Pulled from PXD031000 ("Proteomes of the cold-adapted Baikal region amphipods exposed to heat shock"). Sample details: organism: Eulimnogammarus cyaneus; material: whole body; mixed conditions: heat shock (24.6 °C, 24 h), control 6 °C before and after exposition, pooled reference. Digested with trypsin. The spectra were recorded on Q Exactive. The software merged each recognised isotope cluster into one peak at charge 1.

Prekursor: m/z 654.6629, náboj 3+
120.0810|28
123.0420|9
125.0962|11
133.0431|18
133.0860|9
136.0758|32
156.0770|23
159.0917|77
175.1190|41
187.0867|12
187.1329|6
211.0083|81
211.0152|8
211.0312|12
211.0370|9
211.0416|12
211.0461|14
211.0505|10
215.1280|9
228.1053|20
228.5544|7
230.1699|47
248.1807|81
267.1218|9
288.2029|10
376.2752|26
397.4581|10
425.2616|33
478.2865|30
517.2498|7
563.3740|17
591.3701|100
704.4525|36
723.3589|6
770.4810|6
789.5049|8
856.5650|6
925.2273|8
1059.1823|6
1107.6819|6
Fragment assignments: 175.1190: y1, 288.2029: y2, 425.2616: y3, 478.2865: b2, 591.3701: b3, 704.4525: b4, 563.3740: a3, 120.0810: immonium F, 133.0431: immonium C(cam), 159.0917: immonium W, 230.1699: tag ion
Possible identities: {"[+229.1629]-TFLIWC[+57.0215]NEEDHLR": "confident"}
Mods: a TMT 6/10/11-plex tag on the N-terminus and carbamidomethylation on C6; Matched intensity: 48%; Cleavages seen: 6 of 12; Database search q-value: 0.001; Neutral mass: 1960.967 Da; Residues the ladder does not order: T1-F2, W5-D10